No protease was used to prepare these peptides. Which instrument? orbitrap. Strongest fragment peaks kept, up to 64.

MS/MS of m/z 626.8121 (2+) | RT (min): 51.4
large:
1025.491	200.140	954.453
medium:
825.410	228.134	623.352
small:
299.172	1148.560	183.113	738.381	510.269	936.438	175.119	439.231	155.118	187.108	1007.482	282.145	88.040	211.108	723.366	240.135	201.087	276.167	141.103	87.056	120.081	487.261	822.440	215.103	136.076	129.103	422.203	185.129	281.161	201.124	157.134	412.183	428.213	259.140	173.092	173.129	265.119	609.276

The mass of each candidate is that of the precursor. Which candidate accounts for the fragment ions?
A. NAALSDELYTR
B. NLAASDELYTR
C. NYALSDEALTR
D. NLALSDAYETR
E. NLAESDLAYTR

Answer: E
Matched b and y ions per candidate: 3 for A, 7 for B, 2 for C, 6 for D and 12 for E.

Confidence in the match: very strong
Interpreted peaks: 1025.491 [y9+], 200.140 [a2+], 954.453 [y8+], 825.410 [y7+], 228.134 [b2+], 623.352 [y5+], 299.172 [b3+], 738.381 [y6+], 510.269 [y4+], 936.438 [y8-H2O+], 175.119 [y1+], 439.231 [y3+], 1007.482 [y9-H2O+], 282.145 [b3-NH3+], 88.040 [immonium D], 211.108 [b2-NH3+], 201.087 [internal-AE], 276.167 [y2+], 87.056 [a1+], 136.076 [immonium Y], 422.203 [y3-NH3+], 185.129 [internal-LA], 281.161 [b3-H2O+], 157.134 [internal-LA-CO], 428.213 [b4+], 259.140 [y2-NH3+], 173.092 [internal-AE-CO], 265.119 [internal-YT]